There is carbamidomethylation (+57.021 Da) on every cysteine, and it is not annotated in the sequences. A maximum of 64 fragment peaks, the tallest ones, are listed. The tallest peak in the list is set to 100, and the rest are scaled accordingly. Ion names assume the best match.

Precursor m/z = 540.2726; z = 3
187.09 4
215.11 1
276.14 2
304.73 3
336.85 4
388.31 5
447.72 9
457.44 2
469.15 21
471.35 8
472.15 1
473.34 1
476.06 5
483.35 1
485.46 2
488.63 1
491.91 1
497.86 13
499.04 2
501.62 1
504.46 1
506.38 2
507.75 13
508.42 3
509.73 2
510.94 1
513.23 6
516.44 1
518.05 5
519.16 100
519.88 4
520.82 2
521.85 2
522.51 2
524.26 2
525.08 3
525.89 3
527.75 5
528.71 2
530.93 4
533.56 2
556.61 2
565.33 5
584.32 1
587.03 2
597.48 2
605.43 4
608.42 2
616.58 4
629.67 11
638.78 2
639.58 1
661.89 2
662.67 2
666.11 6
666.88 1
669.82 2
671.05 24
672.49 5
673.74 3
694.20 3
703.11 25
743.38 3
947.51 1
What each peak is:
388.31 → y4
672.49 → y6
336.85 → y6^2
743.38 → y7
507.75 → y10^2
565.33 → y11^2
629.67 → y12^2
703.11 → y13^2
469.15 → y13^3
605.43 → b5
616.58 → b11^2
Putative IDs:
1. TIM(ox)KDTGLAHM(ox)GVGR: 98%
Mods: oxidation on M3 and oxidation on M11; Calculated mass: 1617.7967 Da; Error: -0.4 ppm; Protein: Cell division protein FtsZ (ftsZ, A0A1F2PHG6); Protein positions: 216-230

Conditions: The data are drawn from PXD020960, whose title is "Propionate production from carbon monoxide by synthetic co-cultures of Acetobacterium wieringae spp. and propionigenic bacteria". Species in the dataset: Acetobacterium wieringae and Anaerotignum neopropionicum DSM 3847. Experimental condition: strain: Acetobacterium wieringae strain JM + Anaerotignum neopropionicum DSM 3847; material: cell pellet; treatment: carbon monoxide with 20 mM acetate; medium: basal medium with 1 mM formate, 0.1 g/L yeast extract, 20 mM acetate, CO/N2/CO2 (50:30:20) headspace; time: day 15; extract: SDS lysate, in-gel trypsin digest; fraction: gel slice 2. Proteins were subjected to digestion with trypsin. MS/MS on LTQ Orbitrap, fragmentation by CID. Fragment tolerance: 0.5 m/z.